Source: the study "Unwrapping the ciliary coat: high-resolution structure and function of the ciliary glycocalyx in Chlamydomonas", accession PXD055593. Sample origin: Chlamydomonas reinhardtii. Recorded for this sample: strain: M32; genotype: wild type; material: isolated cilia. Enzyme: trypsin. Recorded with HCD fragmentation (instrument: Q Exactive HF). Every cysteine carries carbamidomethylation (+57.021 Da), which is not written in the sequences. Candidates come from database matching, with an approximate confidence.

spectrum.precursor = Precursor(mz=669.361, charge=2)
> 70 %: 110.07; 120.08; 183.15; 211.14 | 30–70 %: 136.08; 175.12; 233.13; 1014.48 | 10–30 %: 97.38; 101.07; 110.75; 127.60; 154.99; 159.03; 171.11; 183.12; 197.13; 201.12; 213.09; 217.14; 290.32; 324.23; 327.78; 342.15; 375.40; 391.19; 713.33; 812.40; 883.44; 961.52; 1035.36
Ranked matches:
1. PLLMAVASHQDR | high
Modifications: none
Monoisotopic mass: 1336.6922 Da
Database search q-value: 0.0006
Measured neutral mass: 1336.707 Da
Specificity: one end was not made by the enzyme
Residues the ladder does not order: P1-L2, A7-D11
Matched peaks: 175.12 y1 +R | 713.33 y6 | 812.40 y7 +V | 883.44 y8 +A | 1014.48 y9 +M | 211.14 b2 +PL | 324.23 b3 +L | 183.15 a2 | 171.11 int. AV | 101.07 imm. Q | 110.07 imm. H